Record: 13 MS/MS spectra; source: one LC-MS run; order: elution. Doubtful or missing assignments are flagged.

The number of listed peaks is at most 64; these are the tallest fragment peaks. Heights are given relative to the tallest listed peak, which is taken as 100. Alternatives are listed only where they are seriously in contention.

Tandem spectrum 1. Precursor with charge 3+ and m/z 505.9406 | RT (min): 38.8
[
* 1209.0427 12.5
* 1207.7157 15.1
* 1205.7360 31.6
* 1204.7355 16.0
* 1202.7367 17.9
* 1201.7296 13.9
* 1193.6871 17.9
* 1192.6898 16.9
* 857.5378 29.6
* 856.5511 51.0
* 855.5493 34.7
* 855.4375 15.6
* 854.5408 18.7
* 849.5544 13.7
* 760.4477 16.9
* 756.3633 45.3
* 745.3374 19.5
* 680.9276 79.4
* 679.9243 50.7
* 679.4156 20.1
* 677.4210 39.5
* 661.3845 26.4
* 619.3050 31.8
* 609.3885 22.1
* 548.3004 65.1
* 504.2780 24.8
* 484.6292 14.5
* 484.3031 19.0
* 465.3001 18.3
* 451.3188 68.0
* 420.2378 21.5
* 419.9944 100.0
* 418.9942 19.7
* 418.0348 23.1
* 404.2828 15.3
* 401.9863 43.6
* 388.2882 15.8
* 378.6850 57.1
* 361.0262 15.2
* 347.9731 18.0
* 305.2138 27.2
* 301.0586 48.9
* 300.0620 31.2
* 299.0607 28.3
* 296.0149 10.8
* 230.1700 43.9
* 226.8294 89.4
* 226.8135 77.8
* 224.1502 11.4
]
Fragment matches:
504.2780: y(4)
619.3050: y(5) +D
756.3633: y(6) +H
378.6850: y(6)^2+
855.4375: y(7) +V
420.2378: b(1) +[+304.2071]-N[+0.9840]
548.3004: b(2) +Q
661.3845: b(3) +L
760.4477: b(4) +V
305.2138: tag ion
Best candidate: [+304.2071]-N[+0.9840]QLVHDETVR
P(correct): 0.90
Other candidates: [+304.2071]-NQ[+0.9840]LVHDETVR, probability 0.10
The site of the modification is ambiguous.
Formula: C58[13C]7H107N17[15N]2O22
Bond coverage: 6 of 9
Protein's organism: Bdellovibrio bacteriovorus

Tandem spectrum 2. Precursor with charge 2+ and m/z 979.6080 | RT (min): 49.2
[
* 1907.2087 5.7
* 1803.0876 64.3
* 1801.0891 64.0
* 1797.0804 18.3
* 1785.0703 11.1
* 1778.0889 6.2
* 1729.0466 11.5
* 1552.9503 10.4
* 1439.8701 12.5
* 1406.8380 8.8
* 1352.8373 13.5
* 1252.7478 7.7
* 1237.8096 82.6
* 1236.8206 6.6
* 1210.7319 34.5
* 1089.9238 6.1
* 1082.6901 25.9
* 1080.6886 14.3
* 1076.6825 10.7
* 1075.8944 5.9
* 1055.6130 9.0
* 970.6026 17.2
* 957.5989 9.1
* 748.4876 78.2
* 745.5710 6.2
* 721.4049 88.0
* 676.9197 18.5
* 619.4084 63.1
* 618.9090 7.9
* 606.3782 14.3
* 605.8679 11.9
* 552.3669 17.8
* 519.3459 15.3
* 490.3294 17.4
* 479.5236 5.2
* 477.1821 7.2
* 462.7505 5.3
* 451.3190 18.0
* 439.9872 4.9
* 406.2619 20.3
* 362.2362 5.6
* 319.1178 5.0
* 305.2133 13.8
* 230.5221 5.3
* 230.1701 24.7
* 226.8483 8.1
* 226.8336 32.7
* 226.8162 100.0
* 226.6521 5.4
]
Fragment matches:
451.3190: y(1) +K[+304.2071]
552.3669: y(2) +T
748.4876: y(4) +PV
1237.8096: y(6) +GK[+304.2071]
619.4084: y(6)^2+
1352.8373: y(7) +N[+0.9840]
676.9197: y(7)^2+
1439.8701: y(8) +S
1552.9503: y(9) +L
406.2619: b(1) +[+304.2071]-T
519.3459: b(2) +L
606.3782: b(3) +S
721.4049: b(4) +N[+0.9840]
1210.7319: b(6) +GK[+304.2071]
605.8679: b(6)^2+
1406.8380: b(8) +PV
970.6026: prec-H2O^2+
490.3294: internal GK[+304.2071]
305.2133: tag ion
Best candidate: [+304.2071]-TLSN[+0.9840]GK[+304.2071]PVTK[+304.2071]
P(correct): 0.99
Formula: C69[13C]21H155N15[15N]6O25
Bond coverage: 7 of 9

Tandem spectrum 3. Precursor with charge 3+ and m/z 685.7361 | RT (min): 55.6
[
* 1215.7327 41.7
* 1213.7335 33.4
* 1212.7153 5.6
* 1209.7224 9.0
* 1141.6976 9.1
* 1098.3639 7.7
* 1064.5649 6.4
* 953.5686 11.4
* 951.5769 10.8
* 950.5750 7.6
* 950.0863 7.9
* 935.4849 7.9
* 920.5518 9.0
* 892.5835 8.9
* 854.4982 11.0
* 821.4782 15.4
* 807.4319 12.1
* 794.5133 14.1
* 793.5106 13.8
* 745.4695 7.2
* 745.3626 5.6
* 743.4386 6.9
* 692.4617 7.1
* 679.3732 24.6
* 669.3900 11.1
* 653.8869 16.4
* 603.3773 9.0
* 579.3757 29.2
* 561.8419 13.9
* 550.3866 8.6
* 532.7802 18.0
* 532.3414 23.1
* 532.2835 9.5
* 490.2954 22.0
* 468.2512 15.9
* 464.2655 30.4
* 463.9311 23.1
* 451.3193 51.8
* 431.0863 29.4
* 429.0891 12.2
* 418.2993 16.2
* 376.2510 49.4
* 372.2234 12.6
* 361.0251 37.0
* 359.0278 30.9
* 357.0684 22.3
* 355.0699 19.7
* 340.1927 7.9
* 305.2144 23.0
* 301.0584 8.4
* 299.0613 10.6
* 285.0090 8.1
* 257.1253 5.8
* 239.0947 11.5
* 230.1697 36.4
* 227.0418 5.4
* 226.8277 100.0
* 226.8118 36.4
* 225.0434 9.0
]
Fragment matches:
451.3193: y(1) +K[+304.2071]
579.3757: y(2) +Q
692.4617: y(3) +L
793.5106: y(4) +T
892.5835: y(5) +V
532.3414: b(2) +[+304.2071]-QV
679.3732: b(3) +M[+15.9949]
807.4319: b(4) +Q
935.4849: b(5) +Q
743.4386: b(4)-CH4SO
305.2144: tag ion
794.5133: y(4) iso1
Best candidate: [+304.2071]-QVM[+15.9949]QQQVVTLQK[+304.2071] with an M+1 precursor
P(correct): 0.99
Formula: C77[13C]14H158N20[15N]4O26S
Bond coverage: 9 of 11
Protein's organism: Bdellovibrio bacteriovorus

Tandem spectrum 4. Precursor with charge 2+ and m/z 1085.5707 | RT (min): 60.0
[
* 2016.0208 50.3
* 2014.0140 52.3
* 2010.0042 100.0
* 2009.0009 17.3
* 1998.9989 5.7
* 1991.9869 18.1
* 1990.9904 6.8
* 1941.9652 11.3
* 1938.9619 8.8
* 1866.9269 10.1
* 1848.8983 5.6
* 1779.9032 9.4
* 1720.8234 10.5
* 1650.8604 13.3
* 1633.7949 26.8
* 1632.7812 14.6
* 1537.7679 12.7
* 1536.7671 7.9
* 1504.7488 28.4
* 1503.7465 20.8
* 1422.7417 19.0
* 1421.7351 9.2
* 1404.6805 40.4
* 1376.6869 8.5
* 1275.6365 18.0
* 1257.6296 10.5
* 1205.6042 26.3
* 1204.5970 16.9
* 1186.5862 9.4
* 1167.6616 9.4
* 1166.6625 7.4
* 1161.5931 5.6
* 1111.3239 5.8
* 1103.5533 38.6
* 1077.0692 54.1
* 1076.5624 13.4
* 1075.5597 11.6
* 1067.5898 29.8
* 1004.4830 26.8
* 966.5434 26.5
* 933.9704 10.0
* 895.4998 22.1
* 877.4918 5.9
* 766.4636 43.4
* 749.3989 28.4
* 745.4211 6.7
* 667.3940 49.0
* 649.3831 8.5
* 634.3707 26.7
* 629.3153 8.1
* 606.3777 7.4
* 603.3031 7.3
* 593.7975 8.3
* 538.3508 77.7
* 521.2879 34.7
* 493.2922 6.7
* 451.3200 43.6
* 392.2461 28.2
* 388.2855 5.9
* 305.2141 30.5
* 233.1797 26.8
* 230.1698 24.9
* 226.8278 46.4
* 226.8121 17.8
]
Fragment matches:
451.3200: y(1) +K[+304.2071]
538.3508: y(2) +S
667.3940: y(3) +E
766.4636: y(4) +V
895.4998: y(5) +E
966.5434: y(6) +A
1067.5898: y(7) +T
1166.6625: y(8) +V
1421.7351: y(11) +N[-17.0265]GT
1536.7671: y(12) +D
392.2461: b(1) +[+304.2071]-S
521.2879: b(2) +E
634.3707: b(3) +L
749.3989: b(4) +D
1004.4830: b(7) +N[-17.0265]GT
1103.5533: b(8) +V
1204.5970: b(9) +T
1275.6365: b(10) +A
1404.6805: b(11) +E
1503.7465: b(12) +V
1632.7812: b(13) +E
649.3831: y(3)-H2O
877.4918: y(5)-H2O
1186.5862: b(9)-H2O
1257.6296: b(10)-H2O
493.2922: a(2)
606.3777: a(3)
1075.5597: a(8)
1376.6869: a(11)
1076.5624: prec-H2O^2+
305.2141: tag ion
1167.6616: y(8) iso1
1504.7488: b(12) iso1
1537.7679: y(12) iso1
1633.7949: b(13) iso1
Best candidate: [+304.2071]-SELDN[-17.0265]GTVTAEVESK[+304.2071]
P(correct): 0.70

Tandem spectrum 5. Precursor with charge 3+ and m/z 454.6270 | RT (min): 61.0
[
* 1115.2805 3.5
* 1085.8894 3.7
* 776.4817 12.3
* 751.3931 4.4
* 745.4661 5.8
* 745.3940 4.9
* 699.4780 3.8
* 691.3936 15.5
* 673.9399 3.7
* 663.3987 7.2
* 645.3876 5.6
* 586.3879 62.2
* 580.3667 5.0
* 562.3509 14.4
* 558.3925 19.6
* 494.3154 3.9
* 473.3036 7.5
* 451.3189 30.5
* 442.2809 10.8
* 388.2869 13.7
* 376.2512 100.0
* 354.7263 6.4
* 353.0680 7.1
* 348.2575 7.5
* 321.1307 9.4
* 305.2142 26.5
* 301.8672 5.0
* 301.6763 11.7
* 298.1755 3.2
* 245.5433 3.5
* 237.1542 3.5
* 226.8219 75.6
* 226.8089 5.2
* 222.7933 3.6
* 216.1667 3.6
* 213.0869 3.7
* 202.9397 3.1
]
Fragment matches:
451.3189: y(1) +K[+304.2071]
580.3667: y(2) +E
663.3987: y(3) +T[-18.0106]
776.4817: y(4) +I
376.2512: b(1) +[+304.2071]-A
473.3036: b(2) +P
586.3879: b(3) +L
699.4780: b(4) +I
562.3509: y(2)-H2O
645.3876: y(3)-H2O
348.2575: a(1)
558.3925: a(3)
213.0869: internal T[-18.0106]E
305.2142: tag ion
Best candidate: [+304.2071]-APLIT[-18.0106]EK[+304.2071]
P(correct): 0.80
Other candidates: [+304.2071]-APLITE[-18.0106]K[+304.2071], probability 0.10
The site of the modification is ambiguous.

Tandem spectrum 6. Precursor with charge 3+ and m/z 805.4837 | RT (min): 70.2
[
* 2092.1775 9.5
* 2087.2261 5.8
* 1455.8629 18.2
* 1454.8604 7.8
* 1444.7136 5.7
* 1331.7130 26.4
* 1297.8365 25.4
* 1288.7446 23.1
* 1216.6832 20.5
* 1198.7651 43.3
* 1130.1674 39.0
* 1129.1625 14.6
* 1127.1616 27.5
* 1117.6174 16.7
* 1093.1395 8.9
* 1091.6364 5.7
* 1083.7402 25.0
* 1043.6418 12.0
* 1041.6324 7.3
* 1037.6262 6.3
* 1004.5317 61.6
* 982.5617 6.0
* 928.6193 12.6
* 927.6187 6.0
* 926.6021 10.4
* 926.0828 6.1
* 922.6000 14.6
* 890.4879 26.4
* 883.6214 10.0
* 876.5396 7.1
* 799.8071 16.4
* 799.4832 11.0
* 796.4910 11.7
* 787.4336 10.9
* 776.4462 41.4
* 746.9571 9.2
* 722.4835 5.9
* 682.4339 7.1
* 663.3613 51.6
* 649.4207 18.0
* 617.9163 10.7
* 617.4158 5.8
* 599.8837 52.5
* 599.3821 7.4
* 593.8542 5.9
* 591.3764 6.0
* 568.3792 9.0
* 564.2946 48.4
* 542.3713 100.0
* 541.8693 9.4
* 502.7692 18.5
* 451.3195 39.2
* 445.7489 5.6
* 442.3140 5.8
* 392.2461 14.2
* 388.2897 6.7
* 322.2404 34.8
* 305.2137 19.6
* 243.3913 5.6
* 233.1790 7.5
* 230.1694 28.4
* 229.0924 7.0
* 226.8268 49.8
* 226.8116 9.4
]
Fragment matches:
451.3195: y(1) +K[+304.2071]
883.6214: y(2) +K[+304.2071]
442.3140: y(2)^2+
1083.7402: y(4) +SI
542.3713: y(4)^2+
1198.7651: y(5) +N[+0.9840]
599.8837: y(5)^2+
1297.8365: y(6) +V
649.4207: y(6)^2+
876.5396: y(10)^2+
926.0828: y(11)^2+ +V
392.2461: b(1) +[+304.2071]-S
564.2946: b(3) +GD
663.3613: b(4) +V
776.4462: b(5) +L
890.4879: b(6) +N
1004.5317: b(7) +N
1117.6174: b(8) +I
1216.6832: b(9) +V
1331.7130: b(10) +N[+0.9840]
982.5617: b(13)^2+ +SIK[+304.2071]
591.3764: y(5)-NH3^2+
799.4832: prec-H2O^3+
799.8071: prec-NH3^3+
229.0924: internal NN
305.2137: tag ion
Best candidate: [+304.2071]-SGDVLNNIVN[+0.9840]SIK[+304.2071]K[+304.2071]
P(correct): 0.99
Formula: C88[13C]21H187N21[15N]6O32
Bond coverage: 11 of 13
Protein's organism: Bdellovibrio bacteriovorus

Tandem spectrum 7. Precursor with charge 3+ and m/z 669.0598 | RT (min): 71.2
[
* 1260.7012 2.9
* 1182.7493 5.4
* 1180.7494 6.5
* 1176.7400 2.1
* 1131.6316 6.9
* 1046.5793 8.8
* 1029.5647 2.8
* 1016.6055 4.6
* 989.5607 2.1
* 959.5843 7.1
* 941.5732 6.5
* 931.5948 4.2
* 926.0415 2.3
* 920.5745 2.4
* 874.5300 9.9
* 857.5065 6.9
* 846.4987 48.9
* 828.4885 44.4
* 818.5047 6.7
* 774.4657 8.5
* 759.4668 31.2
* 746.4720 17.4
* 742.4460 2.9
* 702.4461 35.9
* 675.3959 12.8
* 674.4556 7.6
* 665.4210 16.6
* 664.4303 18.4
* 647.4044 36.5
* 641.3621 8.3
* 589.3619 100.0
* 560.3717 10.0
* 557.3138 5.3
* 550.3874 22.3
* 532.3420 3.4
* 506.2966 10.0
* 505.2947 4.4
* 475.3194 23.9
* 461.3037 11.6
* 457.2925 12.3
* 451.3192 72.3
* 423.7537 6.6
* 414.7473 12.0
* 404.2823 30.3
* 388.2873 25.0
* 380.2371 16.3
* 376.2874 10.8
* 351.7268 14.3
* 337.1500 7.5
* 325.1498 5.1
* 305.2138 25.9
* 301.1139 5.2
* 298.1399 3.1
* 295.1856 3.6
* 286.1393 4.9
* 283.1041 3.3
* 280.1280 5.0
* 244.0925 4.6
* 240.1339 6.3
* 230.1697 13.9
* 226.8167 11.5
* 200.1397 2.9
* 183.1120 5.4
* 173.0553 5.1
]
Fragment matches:
451.3192: y(1) +K[+304.2071]
550.3874: y(2) +V
647.4044: y(3) +N[-17.0265]
746.4720: y(4) +V
874.5300: y(5) +Q
989.5607: y(6) +D
1046.5793: y(7) +G
404.2823: b(1) +[+304.2071]-V
475.3194: b(2) +A
589.3619: b(3) +N
702.4461: b(4) +L
759.4668: b(5) +G
846.4987: b(6) +S
959.5843: b(7) +L
1016.6055: b(8) +G
1131.6316: b(9) +D
857.5065: y(5)-NH3
742.4460: b(5)-NH3
828.4885: b(6)-H2O
941.5732: b(7)-H2O
376.2874: a(1)
674.4556: a(4)
818.5047: a(6)
931.5948: a(7)
173.0553: internal GD
244.0925: internal DQ
286.1393: internal LGD
301.1139: internal GDQ
325.1498: internal QVN[-17.0265]
305.2138: tag ion
Best candidate: [+304.2071]-VANLGSLGDQVN[-17.0265]VK[+304.2071]
P(correct): 0.65

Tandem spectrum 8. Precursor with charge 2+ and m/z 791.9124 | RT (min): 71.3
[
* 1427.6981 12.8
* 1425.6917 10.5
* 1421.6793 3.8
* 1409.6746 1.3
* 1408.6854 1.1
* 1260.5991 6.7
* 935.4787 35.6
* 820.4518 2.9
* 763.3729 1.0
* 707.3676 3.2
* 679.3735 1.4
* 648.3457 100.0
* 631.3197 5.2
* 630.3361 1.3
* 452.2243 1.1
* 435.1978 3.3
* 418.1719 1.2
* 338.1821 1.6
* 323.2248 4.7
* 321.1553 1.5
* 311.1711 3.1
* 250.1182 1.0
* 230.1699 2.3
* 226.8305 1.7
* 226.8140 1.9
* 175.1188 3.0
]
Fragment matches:
175.1188: y(1) +R
338.1821: y(2) +Y
452.2243: y(3) +N
648.3457: y(5) +PV
763.3729: y(6) +D
707.3676: b(4)
820.4518: b(5) +L
935.4787: b(6) +D
321.1553: y(2)-NH3
435.1978: y(3)-NH3
631.3197: y(5)-NH3
679.3735: a(4)
311.1711: internal PVN
Best candidate: [+304.2071]-Q[-17.0265]SGFLDPVNYR
P(correct): 0.70

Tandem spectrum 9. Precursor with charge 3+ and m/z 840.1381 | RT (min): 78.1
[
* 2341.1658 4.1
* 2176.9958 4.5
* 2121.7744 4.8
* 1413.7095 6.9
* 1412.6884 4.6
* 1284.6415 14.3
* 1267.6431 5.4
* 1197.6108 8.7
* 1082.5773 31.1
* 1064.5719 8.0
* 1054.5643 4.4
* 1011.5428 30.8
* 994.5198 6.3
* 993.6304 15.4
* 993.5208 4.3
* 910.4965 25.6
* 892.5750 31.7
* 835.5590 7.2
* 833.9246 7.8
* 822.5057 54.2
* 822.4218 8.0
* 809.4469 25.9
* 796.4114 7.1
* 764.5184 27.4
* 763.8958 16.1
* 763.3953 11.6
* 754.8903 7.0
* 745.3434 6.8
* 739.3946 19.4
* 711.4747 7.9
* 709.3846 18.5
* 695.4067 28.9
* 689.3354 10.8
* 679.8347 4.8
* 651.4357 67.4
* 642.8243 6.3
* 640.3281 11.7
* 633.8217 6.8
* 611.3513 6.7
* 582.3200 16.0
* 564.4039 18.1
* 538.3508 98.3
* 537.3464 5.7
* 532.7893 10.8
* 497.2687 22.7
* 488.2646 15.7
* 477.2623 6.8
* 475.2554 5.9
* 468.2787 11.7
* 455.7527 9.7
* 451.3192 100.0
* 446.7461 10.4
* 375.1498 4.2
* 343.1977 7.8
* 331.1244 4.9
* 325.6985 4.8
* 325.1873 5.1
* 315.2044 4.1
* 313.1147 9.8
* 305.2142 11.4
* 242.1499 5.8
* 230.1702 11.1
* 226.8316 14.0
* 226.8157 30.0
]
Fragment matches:
451.3192: y(1) +K[+304.2071]
538.3508: y(2) +S
651.4357: y(3) +L
764.5184: y(4) +L
835.5590: y(5) +A
892.5750: y(6) +G
993.6304: y(7) +T
468.2787: b(1) +[+304.2071]-Y
582.3200: b(2) +N
695.4067: b(3) +L
809.4469: b(4) +N
910.4965: b(5) +T
1011.5428: b(6) +T
1082.5773: b(7) +A
1197.6108: b(8) +N[+0.9840]
1284.6415: b(9) +S
1412.6884: b(10) +Q
993.5208: b(6)-H2O
994.5198: b(6)-NH3
1064.5719: b(7)-H2O
242.1499: internal QL
313.1147: internal N[+0.9840]SQ-H2O
325.1873: internal QLT-H2O
331.1244: internal N[+0.9840]SQ
343.1977: internal QLT
375.1498: internal TAN[+0.9840]S
305.2142: tag ion
Best candidate: [+304.2071]-YNLNTTAN[+0.9840]SQLTGALLSK[+304.2071]
P(correct): 0.99
Formula: C98[13C]14H186N24[15N]4O36
Bond coverage: 17 of 17
Protein's organism: Bdellovibrio bacteriovorus

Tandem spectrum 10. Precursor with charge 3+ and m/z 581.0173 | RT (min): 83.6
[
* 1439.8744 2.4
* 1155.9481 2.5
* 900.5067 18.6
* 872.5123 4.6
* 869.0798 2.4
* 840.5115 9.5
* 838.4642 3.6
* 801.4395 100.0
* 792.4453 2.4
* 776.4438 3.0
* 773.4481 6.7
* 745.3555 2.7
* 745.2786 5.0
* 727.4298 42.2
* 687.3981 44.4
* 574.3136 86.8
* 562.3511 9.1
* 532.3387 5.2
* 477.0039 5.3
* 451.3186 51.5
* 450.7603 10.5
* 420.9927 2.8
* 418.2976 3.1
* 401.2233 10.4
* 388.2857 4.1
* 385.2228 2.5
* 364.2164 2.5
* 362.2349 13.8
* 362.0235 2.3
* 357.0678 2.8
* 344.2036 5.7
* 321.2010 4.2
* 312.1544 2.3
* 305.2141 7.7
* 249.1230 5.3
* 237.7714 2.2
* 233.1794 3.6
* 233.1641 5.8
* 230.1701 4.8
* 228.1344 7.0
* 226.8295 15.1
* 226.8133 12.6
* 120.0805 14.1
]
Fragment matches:
451.3186: y(1) +K[+304.2071]
727.4298: y(3) +FE
364.2164: y(3)^2+
840.5115: y(4) +L
362.2349: b(1) +[+304.2071]-G
574.3136: b(3) +PD
687.3981: b(4) +L
801.4395: b(5) +N
900.5067: b(6) +V
562.3511: y(2)-H2O
773.4481: a(5)
872.5123: a(6)
228.1344: internal LN
120.0805: immonium F
305.2141: tag ion
Best candidate: [+304.2071]-GPDLNVLFEK[+304.2071] with an M+1 precursor
P(correct): 0.90
Formula: C68[13C]14H132N14[15N]4O22
Bond coverage: 7 of 9
Protein's organism: Bdellovibrio bacteriovorus

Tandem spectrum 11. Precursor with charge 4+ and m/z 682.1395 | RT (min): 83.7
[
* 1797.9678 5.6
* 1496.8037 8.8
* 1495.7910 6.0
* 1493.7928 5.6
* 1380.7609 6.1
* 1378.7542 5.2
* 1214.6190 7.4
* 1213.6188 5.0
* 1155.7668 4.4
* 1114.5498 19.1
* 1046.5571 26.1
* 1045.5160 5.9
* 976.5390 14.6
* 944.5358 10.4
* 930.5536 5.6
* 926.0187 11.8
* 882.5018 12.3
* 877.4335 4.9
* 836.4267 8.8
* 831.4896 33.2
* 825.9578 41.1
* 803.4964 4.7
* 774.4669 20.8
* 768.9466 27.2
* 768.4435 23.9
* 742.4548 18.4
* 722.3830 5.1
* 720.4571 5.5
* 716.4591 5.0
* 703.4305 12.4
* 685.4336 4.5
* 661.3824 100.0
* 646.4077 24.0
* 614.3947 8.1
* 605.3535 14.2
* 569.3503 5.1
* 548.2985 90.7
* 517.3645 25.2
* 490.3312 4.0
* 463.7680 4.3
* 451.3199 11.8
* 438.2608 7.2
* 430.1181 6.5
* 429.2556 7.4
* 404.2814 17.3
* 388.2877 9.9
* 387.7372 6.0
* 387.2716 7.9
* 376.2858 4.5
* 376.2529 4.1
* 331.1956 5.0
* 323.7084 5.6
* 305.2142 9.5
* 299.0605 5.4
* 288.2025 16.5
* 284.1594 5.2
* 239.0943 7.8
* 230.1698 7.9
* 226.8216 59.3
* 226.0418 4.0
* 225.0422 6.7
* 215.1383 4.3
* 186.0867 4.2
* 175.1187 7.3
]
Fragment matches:
175.1187: y(1) +R
288.2025: y(2) +L
722.3830: y(6)
836.4267: y(7) +N
1046.5571: y(9) +PL
768.4435: y(11)^2+ +GK[+304.2071]
825.9578: y(12)^2+ +N[+0.9840]
882.5018: y(13)^2+ +L
926.0187: y(14)^2+ +S
976.5390: y(15)^2+ +T
376.2529: b(1) +[+304.2071]-A
548.2985: b(3) +GD
661.3824: b(4) +I
774.4669: b(5) +I
944.5358: b(7)-H2O
831.4896: b(11)-H2O^2+
215.1383: internal IT
490.3312: internal GK[+304.2071]
605.3535: internal N[+0.9840]GK[+304.2071]
305.2142: tag ion
768.9466: y(11)^2+ iso1
Best candidate: [+304.2071]-AGDIITSLN[+0.9840]GK[+304.2071]PLNSFAELR
P(correct): 0.98
Formula: C109[13C]14H203N27[15N]4O37
Bond coverage: 13 of 19

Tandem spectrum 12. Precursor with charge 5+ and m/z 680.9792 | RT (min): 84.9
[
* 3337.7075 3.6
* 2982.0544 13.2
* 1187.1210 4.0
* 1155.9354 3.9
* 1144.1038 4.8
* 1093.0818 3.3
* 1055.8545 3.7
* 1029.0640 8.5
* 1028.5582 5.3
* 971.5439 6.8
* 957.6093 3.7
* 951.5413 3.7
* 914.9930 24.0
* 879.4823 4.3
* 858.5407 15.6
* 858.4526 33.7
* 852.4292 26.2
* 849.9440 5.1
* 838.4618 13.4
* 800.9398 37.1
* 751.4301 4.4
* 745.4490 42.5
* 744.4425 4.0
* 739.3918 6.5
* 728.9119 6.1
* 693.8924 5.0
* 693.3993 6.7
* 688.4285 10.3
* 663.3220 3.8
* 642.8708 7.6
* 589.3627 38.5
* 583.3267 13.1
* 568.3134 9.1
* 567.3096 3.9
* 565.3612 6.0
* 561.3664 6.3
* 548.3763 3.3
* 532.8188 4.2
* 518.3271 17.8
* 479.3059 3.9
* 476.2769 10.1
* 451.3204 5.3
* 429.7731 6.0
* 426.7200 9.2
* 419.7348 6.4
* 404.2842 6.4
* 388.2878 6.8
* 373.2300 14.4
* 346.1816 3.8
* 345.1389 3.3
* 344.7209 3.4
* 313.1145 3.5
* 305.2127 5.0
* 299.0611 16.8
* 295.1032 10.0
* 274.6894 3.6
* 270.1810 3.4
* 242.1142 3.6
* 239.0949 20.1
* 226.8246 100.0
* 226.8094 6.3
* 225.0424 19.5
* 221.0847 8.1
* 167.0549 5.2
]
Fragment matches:
583.3267: y(5)
852.4292: y(8) +PGD
426.7200: y(8)^2+
642.8708: y(9)^2+ +K[+304.2071]
693.3993: y(10)^2+ +T
728.9119: y(11)^2+ +A
800.9398: y(13)^2+ +GS
858.4526: y(14)^2+ +N[+0.9840]
914.9930: y(15)^2+ +I
971.5439: y(16)^2+ +L
1028.5582: y(17)^2+ +N
1093.0818: y(18)^2+ +E
1187.1210: y(20)^2+ +ST
404.2842: b(1) +[+304.2071]-V
518.3271: b(2) +N
589.3627: b(3) +A
688.4285: b(4) +V
745.4490: b(5) +G
858.5407: b(6) +L
957.6093: b(7) +V
849.9440: y(14)-NH3^2+
561.3664: a(3)
270.1810: internal VGL
345.1389: internal TEN
305.2127: tag ion
1029.0640: y(17)^2+ iso1
Best candidate: [+304.2071]-VNAVGLVASTENLIN[+0.9840]GSATK[+304.2071]PGDVHTAR
P(correct): 0.99
Formula: C134[13C]14H248N38[15N]4O48
Bond coverage: 19 of 27
Protein's organism: Bdellovibrio bacteriovorus

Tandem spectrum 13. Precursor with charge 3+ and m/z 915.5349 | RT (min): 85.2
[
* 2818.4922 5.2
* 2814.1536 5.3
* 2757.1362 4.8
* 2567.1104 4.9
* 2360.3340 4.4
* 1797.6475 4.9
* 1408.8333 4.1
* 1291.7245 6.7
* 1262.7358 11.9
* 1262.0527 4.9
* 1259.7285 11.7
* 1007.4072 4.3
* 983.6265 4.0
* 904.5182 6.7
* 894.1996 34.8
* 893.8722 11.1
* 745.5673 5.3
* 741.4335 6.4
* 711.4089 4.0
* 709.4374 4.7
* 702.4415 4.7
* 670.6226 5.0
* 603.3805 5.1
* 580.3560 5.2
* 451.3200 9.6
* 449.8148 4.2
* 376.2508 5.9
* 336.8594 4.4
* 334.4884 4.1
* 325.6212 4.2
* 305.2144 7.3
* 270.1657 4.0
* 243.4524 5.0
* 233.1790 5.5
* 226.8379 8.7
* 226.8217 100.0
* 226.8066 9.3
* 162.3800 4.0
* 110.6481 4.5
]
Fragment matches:
451.3200: y(1) +K[+304.2071]
580.3560: y(2) +E
711.4089: y(3) +M
1262.7358: y(8)
376.2508: b(1) +[+304.2071]-A
603.3805: b(3) +NL
702.4415: b(4) +V
741.4335: b(8)^2+
893.8722: prec-CH4SO^3+
305.2144: tag ion
894.1996: prec-CH4SO^3+ iso1
Best candidate: [+304.2071]-ANLVAEM[+15.9949]K[+304.2071]PLDILMEK[+304.2071] with an M+1 precursor
P(correct): 0.85
Formula: C104[13C]21H214N22[15N]6O34S2
Bond coverage: 7 of 15
Protein's organism: Bdellovibrio bacteriovorus

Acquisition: Cleaved with trypsin. Data were collected on Orbitrap Fusion Lumos.